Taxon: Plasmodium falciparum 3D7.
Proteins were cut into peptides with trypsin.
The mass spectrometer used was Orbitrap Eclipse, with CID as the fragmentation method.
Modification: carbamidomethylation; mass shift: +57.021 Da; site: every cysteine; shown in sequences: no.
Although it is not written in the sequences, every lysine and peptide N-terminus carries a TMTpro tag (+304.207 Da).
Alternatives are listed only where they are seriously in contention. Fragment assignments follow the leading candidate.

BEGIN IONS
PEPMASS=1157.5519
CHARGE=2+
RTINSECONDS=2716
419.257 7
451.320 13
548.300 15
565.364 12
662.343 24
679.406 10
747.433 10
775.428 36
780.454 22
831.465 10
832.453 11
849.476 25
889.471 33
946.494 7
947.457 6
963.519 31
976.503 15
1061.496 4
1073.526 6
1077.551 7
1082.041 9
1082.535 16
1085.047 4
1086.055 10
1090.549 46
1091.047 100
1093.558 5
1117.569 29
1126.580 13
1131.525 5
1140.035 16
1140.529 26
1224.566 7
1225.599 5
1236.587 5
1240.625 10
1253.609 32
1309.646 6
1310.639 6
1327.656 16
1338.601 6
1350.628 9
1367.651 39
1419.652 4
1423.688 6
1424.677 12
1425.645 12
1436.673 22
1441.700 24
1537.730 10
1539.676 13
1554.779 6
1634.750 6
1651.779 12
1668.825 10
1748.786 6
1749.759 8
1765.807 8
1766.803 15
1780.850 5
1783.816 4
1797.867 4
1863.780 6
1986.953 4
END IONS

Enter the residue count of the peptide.
14 amino acid residues.

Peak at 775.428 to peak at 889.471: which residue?
Peak-to-peak difference 114.043; matches asparagine (N), residue mass 114.043.

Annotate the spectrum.
451.320 y1 +K, 565.364 y2 +N, 679.406 y3 +N, 780.454 y4 +T, 947.457 y5 +S(ph), 1061.496 y6 +N, 1224.566 y7 +Y, 1338.601 y8 +N, 1425.645 y9 +S, 1539.676 y10 +N, 1766.803 y12 +NI, 419.257 b1 +N, 548.300 b2 +E, 662.343 b3 +N, 775.428 b4 +I, 889.471 b5 +N, 976.503 b6 +S, 1090.549 b7 +N, 1253.609 b8 +Y, 1367.651 b9 +N, 1863.780 b13, 849.476 y5-98, 963.519 y6-98, 1126.580 y7-98, 1240.625 y8-98, 1327.656 y9-98, 1441.700 y10-98, 1554.779 y11-98, 1634.750 y11-18, 1668.825 y12-98, 1748.786 y12-18, 1797.867 y13-98, 1073.526 b7-17, 1236.587 b8-17, 1350.628 b9-17, 1436.673 b10-98, 1537.730 b11-98, 1765.807 b13-98, 747.433 a4

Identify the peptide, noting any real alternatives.
NENINSNYNS(ph)TNNK (0.95)